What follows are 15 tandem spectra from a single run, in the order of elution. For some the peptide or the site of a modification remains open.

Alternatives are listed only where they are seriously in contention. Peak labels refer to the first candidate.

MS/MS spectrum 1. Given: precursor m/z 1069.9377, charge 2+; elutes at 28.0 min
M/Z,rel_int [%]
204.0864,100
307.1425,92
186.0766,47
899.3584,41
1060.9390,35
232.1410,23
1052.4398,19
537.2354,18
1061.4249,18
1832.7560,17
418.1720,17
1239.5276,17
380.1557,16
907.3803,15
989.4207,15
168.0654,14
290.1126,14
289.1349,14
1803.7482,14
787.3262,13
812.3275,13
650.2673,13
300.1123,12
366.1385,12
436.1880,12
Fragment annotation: y2 307.1425, y3 436.1880, y4 537.2354, y7 812.3275, y8 899.3584, b5 650.2673, b6 787.3262, b8 989.4207, b10 1239.5276, y2-H2O 289.1349, y2-NH3 290.1126, y3-H2O 418.1720, y16-H2O 1803.7482, b2-NH3 300.1123, b16-H2O^2 907.3803, parent-NH3^2 1060.9390
Candidates, best first: {"C[Carbamidomethyl]REGFHTTSYSGSMTEC[Carbamidomethyl]K via the M+1 peak": 0.90}
Modifications: carbamidomethylation on C1 and carbamidomethylation on C17
Intensity explained: 57%
Measured neutral mass: 2137.861 Da (M+1 peak)

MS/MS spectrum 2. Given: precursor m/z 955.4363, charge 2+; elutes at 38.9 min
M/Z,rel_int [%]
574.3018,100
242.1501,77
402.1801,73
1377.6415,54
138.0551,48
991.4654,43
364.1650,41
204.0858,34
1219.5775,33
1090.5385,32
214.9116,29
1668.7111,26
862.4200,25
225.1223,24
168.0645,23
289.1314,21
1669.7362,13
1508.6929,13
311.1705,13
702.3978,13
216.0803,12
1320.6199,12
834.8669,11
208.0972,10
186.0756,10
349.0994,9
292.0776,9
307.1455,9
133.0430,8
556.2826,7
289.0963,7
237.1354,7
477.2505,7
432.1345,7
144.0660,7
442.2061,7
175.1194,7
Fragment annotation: y2 307.1455, y3 364.1650, y4 477.2505, y5 574.3018, y6 702.3978, y7 862.4200, y8 991.4654, y9 1090.5385, y10 1219.5775, y11 1320.6199, y12 1377.6415, y13 1508.6929, y14 1668.7111, y14^2 834.8669, b2 242.1501, b3 402.1801, y2-H2O 289.1314, b2-NH3 225.1223, int(QC[Carbamidomethyl]) 289.0963, int(C[Carbamidomethyl]M) 292.0776, int(C[Carbamidomethyl]MG) 349.0994, imm. C(cam) 133.0430
Candidates, best first: {"LQC[Carbamidomethyl]MGTEVEC[Carbamidomethyl]KPIGC[Carbamidomethyl]K": 0.75}
Measured neutral mass: 1908.858 Da

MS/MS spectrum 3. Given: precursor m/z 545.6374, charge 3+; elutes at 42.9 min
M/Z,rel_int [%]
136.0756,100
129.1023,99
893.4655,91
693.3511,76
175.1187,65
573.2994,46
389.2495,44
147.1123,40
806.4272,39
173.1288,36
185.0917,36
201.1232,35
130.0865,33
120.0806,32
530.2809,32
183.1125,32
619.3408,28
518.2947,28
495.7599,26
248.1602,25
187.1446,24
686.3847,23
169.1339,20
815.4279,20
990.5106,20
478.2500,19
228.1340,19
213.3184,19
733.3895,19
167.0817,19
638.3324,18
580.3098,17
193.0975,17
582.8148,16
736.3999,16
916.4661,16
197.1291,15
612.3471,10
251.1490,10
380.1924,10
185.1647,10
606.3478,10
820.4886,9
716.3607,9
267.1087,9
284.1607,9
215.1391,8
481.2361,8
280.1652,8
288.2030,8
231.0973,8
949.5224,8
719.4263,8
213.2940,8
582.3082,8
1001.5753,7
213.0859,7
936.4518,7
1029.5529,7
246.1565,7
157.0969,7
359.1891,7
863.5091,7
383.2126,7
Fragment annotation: nothing assigned
Candidates, best first: unidentified
Measured neutral mass: 1633.890 Da

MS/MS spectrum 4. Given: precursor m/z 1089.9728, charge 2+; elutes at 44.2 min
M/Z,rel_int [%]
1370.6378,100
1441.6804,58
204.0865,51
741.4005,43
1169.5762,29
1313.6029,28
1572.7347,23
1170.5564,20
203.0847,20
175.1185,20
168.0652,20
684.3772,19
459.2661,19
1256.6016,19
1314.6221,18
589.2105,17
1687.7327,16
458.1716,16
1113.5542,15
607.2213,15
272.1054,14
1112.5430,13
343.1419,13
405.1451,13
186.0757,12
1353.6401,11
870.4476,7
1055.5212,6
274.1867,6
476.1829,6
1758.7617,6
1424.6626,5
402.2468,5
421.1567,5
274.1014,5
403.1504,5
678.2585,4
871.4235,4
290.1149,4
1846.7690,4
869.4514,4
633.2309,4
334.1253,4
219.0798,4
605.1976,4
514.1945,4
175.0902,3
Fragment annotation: y1 175.1185, y2 274.1867, y3 402.2468, y4 459.2661, y6 684.3772, y7 741.4005, y8 870.4476, y10 1055.5212, y11 1112.5430, y12 1169.5762, y13 1256.6016, y15 1370.6378, y16 1441.6804, y18 1687.7327, b2 203.0847, b3 334.1253, b4 421.1567, b6 607.2213, y16-NH3 1424.6626, b4-H2O 403.1504, b6-H2O 589.2105, a2 175.0902, int(MS) 219.0798, int(AMS-H2O) 272.1054, int(SAD) 274.1014, int(AMS) 290.1149, int(MSAD) 405.1451, y11 13C 1113.5542
Candidates, best first: {"MAMSADMAGGSGGGQQ[Deamidated]GPQGQVR": 0.60, "MAMSADMAGGSGGGQ[Deamidated]QGPQGQVR": 0.40}
The doubt is over which residue is modified.
Measured neutral mass: 2177.931 Da

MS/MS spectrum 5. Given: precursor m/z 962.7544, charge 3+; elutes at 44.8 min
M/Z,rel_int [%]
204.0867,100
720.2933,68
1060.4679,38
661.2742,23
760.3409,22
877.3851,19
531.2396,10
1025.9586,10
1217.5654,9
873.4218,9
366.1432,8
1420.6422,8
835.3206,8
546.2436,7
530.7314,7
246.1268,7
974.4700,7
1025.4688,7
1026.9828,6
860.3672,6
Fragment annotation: y5 720.2933, y6 835.3206, y8 1060.4679, y8^2 530.7314, b7 877.3851, b18^2 1025.9586, b4-H2O 531.2396, b7-NH3 860.3672
Candidates, best first: {"C[Carbamidomethyl]PKYDNVPATC[Carbamidomethyl]SFVADPKDPQC[Carbamidomethyl]C[Carbamidomethyl]R via the M+1 peak": 0.60}
Measured neutral mass: 2885.241 Da (M+1 peak)

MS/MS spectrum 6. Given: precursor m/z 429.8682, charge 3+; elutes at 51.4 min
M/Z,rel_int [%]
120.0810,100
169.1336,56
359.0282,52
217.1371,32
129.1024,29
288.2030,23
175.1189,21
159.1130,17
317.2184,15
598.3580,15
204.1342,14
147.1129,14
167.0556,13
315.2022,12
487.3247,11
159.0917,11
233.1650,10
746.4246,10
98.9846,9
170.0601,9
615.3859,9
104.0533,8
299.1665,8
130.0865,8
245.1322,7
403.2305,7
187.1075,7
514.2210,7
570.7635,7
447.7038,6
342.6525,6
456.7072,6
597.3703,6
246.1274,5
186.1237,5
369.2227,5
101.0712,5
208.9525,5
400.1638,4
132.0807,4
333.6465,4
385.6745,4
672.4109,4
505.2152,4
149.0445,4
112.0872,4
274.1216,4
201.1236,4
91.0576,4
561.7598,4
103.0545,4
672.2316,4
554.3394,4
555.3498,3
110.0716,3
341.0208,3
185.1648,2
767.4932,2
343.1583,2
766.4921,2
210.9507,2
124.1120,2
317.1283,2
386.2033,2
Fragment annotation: y1 175.1189, y2 288.2030, y3 403.2305, y5^2 342.6525, y6^2 400.1638, y7^2 456.7072, y8^2 514.2210, y9^2 570.7635, y3-NH3 386.2033, y5-H2O^2 333.6465, y7-H2O^2 447.7038, y8-H2O^2 505.2152, y9-H2O^2 561.7598, a2 233.1650, imm. R-NH3 112.0872, imm. F 120.0810
Candidates, best first: {"FIDIDKDDLR + a calcium ion in place of two protons (+37.947 Da) (site open)": 0.90}
Measured neutral mass: 1286.583 Da

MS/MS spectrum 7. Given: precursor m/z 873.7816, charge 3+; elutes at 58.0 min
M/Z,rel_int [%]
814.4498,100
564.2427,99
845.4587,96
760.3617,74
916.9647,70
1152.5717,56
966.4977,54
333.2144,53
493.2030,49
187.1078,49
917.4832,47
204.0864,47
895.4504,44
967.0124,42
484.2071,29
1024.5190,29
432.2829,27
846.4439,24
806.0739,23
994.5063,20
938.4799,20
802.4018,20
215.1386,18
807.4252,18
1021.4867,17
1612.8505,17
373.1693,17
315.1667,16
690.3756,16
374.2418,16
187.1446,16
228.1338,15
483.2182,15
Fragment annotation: y3 333.2144, y4 432.2829, y8 895.4504, y9 994.5063, y14 1612.8505, y16^2 916.9647, y17^2 966.4977, y21^2 1152.5717, b2 187.1078, b3 315.1667, int(GSLD) 373.1693
Candidates, best first: {"SVQGSLDVGYPDRHIVGNYEVSVK via the M+1 peak": 0.90}
Modifications: none
Intensity explained: 34%
Measured neutral mass: 2618.323 Da (M+1 peak)

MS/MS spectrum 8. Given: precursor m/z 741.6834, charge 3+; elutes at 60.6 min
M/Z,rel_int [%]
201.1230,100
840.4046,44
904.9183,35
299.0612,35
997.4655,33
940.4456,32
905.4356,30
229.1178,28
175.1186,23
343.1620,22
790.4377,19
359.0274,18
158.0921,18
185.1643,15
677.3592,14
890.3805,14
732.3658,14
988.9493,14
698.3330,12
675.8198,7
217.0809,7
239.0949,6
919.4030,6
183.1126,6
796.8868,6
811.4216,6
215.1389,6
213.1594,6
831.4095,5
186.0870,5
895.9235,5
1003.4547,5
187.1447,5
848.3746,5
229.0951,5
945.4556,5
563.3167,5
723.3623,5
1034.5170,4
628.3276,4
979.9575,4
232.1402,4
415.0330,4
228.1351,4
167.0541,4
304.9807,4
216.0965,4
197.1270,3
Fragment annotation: y1 175.1186, y5 563.3167, y6 677.3592, y7 790.4377, y9 1034.5170, y11^2 675.8198, y12^2 732.3658, y13^2 796.8868, y14^2 840.4046, y15^2 904.9183, y16^2 940.4456, y17^2 997.4655, b2 229.1178, b3 343.1620, y1-NH3 158.0921, y12-H2O^2 723.3623, y14-H2O^2 831.4095, y15-H2O^2 895.9235, y17-NH3^2 988.9493, a2 201.1230, int(NA) 186.0870, int(TL-CO) 187.1447, int(TL-H2O) 197.1270, int(TL) 215.1389, int(NT) 216.0965, int(ES) 217.0809, int(LN) 228.1351
Candidates, best first: {"DLNAESELC[Carbamidomethyl]REDINTLSSR via the M+1 peak": 0.99}
Modifications: carbamidomethylation on C9
Intensity explained: 70%
Measured neutral mass: 2222.028 Da (M+1 peak)

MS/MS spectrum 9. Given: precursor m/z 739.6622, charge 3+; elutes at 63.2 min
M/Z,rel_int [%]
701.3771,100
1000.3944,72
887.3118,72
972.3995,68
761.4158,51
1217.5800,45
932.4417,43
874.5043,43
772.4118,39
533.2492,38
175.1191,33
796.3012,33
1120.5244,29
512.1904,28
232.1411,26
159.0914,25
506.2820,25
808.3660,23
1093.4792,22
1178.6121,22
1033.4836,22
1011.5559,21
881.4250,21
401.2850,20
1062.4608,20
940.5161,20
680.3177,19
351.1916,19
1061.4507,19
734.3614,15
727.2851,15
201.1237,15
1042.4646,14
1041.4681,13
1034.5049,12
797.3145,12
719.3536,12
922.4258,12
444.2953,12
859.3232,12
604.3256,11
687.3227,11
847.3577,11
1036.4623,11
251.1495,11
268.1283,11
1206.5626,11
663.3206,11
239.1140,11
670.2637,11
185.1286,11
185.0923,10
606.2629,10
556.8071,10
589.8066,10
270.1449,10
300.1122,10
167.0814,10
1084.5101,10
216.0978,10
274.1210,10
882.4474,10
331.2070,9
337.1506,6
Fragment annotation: y1 175.1191, y2 232.1411, y3 331.2070, y4 444.2953, y5 604.3256, y6 701.3771, y6^2 351.1916, y7 772.4118, y8 932.4417, y9 1033.4836, y10 1120.5244, y11 1217.5800, b2 300.1122, b4 512.1904, b6 670.2637, b7 727.2851, b8 887.3118, b9 1000.3944, a8 859.3232, a9 972.3995, int(PS-H2O) 167.0814, int(PS) 185.0923, int(GTG) 216.0978, int(C[Carbamidomethyl]L) 274.1210
Candidates, best first: {"C[Pyro-carbamidomethyl]RPDGTGC[Carbamidomethyl]LPSTC[Carbamidomethyl]APC[Carbamidomethyl]LVGR": 0.75}
Measured neutral mass: 2215.965 Da

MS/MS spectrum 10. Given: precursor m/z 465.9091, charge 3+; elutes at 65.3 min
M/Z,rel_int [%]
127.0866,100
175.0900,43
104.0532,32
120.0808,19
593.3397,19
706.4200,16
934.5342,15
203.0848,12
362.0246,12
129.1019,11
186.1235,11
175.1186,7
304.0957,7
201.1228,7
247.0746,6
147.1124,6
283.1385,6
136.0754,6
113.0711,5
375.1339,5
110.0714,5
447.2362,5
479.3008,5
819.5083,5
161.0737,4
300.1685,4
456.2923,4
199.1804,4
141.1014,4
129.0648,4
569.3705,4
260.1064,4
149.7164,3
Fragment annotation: y1 147.1124, y3 479.3008, y4 593.3397, y5 706.4200, y6 819.5083, y7 934.5342, b2 203.0848, y1-H2O 129.1019, a2 175.0900, int(AG) 129.0648, int(MD) 247.0746, int(MAG) 260.1064, int(NK[Carbamidomethyl]) 300.1685, int(GMD) 304.0957, int(AGMD) 375.1339, int(NK[Carbamidomethyl]F) 447.2362, imm. M 104.0532, imm. F 120.0808
Candidates, best first: {"AMAGMDLINK[Carbamidomethyl]FK": 0.75}
Measured neutral mass: 1394.705 Da

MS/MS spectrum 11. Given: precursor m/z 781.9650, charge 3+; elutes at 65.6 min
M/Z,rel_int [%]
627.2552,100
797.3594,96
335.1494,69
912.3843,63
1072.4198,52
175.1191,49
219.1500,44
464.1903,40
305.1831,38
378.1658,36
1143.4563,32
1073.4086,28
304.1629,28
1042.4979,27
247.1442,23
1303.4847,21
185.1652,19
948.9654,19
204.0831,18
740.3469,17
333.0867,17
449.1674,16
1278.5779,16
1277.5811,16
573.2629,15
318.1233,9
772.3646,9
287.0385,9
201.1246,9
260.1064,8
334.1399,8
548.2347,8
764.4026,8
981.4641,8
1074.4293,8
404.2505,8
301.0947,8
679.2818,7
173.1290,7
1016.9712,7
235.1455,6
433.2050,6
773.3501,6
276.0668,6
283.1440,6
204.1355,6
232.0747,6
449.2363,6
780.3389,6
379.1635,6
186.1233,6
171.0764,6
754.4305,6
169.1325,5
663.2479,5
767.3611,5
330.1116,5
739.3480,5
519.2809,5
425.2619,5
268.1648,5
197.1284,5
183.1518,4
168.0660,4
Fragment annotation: nothing assigned
Candidates, best first: not identified
Measured neutral mass: 2342.873 Da

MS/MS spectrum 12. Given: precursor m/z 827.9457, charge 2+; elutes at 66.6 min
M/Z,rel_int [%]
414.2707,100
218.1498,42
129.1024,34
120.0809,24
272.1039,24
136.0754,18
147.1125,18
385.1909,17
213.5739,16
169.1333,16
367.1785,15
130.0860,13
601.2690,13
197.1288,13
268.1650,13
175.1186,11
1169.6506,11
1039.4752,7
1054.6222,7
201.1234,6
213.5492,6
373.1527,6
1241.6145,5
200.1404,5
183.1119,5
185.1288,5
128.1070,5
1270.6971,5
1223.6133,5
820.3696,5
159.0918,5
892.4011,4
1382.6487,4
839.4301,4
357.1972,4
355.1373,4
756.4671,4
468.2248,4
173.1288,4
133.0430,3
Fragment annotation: y1 147.1125, y2 218.1498, y4 414.2707, y7 756.4671, y10 1054.6222, y11 1169.6506, y12 1270.6971, b2 272.1039, b3 385.1909, b5 601.2690, b11 1241.6145, y1-H2O 129.1024, y1-NH3 130.0860, y2-H2O 200.1404, y2-NH3 201.1234, b3-H2O 367.1785, b4-H2O 468.2248, b11-H2O 1223.6133, a3 357.1972, int(PV-CO) 169.1333, int(PV) 197.1288, int(PVA) 268.1650
Candidates, best first: {"C[Pyro-carbamidomethyl]KITDGLQQTIPVAK": 0.75}
Measured neutral mass: 1653.877 Da

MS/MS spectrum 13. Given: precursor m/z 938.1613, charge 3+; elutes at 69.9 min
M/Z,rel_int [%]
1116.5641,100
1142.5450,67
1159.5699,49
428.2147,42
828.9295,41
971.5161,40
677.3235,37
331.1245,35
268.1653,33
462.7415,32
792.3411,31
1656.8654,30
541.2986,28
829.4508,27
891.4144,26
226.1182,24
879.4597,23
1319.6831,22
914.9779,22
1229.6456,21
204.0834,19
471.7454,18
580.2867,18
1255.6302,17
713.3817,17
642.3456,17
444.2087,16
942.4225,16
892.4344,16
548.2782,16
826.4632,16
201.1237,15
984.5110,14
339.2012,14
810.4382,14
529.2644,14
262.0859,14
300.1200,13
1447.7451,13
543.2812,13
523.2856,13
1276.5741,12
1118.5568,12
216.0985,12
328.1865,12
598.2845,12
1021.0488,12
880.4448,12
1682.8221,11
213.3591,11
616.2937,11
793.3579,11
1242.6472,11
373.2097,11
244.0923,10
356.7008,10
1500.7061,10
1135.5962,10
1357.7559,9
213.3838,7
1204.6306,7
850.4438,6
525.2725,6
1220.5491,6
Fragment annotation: nothing assigned
Candidates, best first: no peptide assigned
Measured neutral mass: 2811.462 Da

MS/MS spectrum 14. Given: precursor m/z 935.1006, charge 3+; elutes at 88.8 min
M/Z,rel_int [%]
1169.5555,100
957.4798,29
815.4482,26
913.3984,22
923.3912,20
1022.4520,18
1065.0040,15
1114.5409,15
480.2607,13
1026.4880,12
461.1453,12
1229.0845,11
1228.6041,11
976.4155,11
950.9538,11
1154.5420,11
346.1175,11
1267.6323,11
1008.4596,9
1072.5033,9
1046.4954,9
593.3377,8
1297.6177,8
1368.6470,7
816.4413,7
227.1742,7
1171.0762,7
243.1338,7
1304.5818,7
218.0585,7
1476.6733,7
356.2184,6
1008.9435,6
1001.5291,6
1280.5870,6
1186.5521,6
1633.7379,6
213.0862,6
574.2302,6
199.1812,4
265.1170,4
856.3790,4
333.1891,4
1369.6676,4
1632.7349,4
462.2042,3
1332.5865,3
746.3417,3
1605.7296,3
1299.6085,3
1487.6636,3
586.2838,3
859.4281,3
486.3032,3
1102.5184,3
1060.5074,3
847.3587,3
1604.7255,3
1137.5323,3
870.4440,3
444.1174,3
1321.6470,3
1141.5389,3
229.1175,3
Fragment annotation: y3 333.1891, y4 480.2607, y5 593.3377, y7 870.4440, y8 957.4798, y9 1072.5033, y10^2 586.2838, y11 1299.6085, b2 218.0585, b3 346.1175, b4 461.1453, b5 574.2302, b8 923.3912, b9 1022.4520, b11 1332.5865, b14 1632.7349, y10-NH3 1154.5420, b4-NH3 444.1174, b13-NH3 1487.6636, a14 1604.7255, a14 13C 1605.7296, b14 13C 1633.7379
Candidates, best first: {"C[Carbamidomethyl]GQDLVLDVFYTAQVDSNYIFSAR with a sodium ion in place of a proton (+21.982 Da); the site is not settled": 0.90}
Measured neutral mass: 2802.280 Da

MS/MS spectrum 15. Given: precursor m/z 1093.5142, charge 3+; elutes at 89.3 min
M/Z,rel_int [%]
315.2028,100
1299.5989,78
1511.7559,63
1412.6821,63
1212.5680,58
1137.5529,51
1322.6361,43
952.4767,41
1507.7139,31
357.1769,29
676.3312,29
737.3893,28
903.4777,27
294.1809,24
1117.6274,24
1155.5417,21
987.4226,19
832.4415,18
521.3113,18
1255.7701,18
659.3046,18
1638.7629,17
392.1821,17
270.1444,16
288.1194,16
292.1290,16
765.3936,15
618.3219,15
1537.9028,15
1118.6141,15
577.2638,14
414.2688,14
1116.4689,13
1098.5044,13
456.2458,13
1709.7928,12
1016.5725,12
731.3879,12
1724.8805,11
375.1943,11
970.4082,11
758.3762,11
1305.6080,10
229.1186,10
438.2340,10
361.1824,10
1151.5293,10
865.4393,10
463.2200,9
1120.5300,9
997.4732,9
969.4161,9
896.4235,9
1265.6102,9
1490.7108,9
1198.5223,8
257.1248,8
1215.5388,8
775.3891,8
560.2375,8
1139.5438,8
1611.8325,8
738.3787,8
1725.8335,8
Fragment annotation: y3 315.2028, y4 414.2688, y8 832.4415, y9 903.4777, b3 288.1194, b9 987.4226, b10 1116.4689, b11 1215.5388, y22-H2O^2 1137.5529, b9-H2O 969.4161, b9-NH3 970.4082, b11-NH3 1198.5223, int(ENL) 357.1769, int(NLEV) 456.2458
Candidates, best first: {"TADVEDENLEVENDDTASTLTIASSE[Methyl]TVPAK": 0.30}
Measured neutral mass: 3277.521 Da

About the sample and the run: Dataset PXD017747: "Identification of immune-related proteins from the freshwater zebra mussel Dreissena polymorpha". This one is from Dreissena polymorpha. The proteins had been digested by trypsin. Instrument = Q Exactive HF.